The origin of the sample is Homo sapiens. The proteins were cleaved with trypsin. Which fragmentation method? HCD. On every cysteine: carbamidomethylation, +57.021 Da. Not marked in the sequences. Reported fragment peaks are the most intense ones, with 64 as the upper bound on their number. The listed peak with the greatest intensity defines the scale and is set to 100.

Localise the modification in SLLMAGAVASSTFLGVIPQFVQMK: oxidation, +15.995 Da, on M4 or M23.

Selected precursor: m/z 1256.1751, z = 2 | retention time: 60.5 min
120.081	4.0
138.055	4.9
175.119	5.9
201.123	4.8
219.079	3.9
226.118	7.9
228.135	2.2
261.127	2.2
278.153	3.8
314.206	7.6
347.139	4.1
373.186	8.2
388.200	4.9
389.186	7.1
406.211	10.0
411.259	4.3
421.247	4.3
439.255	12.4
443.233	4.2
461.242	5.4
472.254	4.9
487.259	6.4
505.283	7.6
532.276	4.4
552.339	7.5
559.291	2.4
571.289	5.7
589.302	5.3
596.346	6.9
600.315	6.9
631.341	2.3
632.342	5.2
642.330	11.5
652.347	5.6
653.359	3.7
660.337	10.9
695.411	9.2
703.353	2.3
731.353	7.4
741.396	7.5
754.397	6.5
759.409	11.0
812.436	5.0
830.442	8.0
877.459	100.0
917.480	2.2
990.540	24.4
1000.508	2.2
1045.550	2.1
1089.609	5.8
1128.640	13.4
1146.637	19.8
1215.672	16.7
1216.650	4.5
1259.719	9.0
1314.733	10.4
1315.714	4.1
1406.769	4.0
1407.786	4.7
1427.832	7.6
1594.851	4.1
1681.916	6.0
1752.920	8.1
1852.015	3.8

The residue carrying it is M4: SLLM(+15.99)AGAVASSTFLGVIPQFVQMK. The observation of y7 at 877.459, y8 at 990.540 and y10 at 1146.637 is consistent with M4 and inconsistent with M23.

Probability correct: 99%
Identified fragments:
immonium F	120.081
b2	201.123
internal-M(+15.99)A	219.079
internal-PQ	226.118
internal-VQ	228.135
y2-NH3	261.127
y2	278.153
b3	314.206
internal-M(+15.99)AGA	347.139
internal-PQF	373.186
y3-H2O	388.200
y3-NH3	389.186
y3	406.211
b4-H2O	443.233
b4	461.242
internal-PQFV	472.254
y4	505.283
b5	532.276
b6-H2O	571.289
b6	589.302
internal-PQFVQ	600.315
a7	632.342
b7-H2O	642.330
y5	652.347
b7	660.337
b8-CH4SO	695.411
internal-PQFVQM	731.353
b8-H2O	741.396
b8	759.409
b9-H2O	812.436
b9	830.442
y7	877.459
b10	917.480
y8	990.540
y9	1089.609
y10	1146.637
y11	1259.719
y12	1406.769
y14	1594.851
y15	1681.916
y16	1752.920
y17	1852.015